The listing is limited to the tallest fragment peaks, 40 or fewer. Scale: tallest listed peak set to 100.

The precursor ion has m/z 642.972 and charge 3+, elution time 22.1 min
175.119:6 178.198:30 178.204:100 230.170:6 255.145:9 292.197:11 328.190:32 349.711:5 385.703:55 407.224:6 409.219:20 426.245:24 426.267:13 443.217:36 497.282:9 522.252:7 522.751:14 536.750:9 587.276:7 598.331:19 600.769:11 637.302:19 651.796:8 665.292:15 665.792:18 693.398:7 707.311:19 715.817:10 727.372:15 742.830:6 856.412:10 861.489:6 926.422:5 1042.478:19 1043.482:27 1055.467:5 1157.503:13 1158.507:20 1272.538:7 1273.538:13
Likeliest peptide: (tmt)-RGPDDDGEEETAPGPR, confident, 99%
Calculated mass: 1925.8918 Da; Cleavages seen: 9 of 15; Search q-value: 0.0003; Protein match: Protein tweety homolog 3 (Ttyh3, Q6P5F7); Location: 417-432; Taxon: Mus musculus; Neutral mass: 1925.894 Da; Order not shown by the fragments: R1-D4, G7-E8, P13-P15
Labelled peaks: y1 (175.12) | intact tag (230.17) | y2-NH3 (255.15) | b4++ (328.19) | b5++ (385.70) | y4-NH3 (409.22) | y4 (426.25) | b2-NH3 (426.27) | b6++ (443.22) | y5 (497.28) | y6 (598.33) | b9++ (600.77) | parent-NH3+++ (637.30) | b10++ (665.29) | b10++ 13C (665.79) | b11++ (715.82) | y7 (727.37) | y8 (856.41) | y10 (1042.48) | y11 (1157.50) | y12 (1272.54)

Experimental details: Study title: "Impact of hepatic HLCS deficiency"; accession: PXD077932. The specimen is from Mus musculus. Recorded for this sample: run type: fraction series; material: liver; genotype: Hlcs floxed; time: 24 h fasted; tmt mix: eGFP-injected control and iCre-injected Hlcs liver knockout; fraction: 10. Proteins were digested with trypsin. The instrument in this experiment was Orbitrap Fusion Lumos; ions were fragmented by HCD.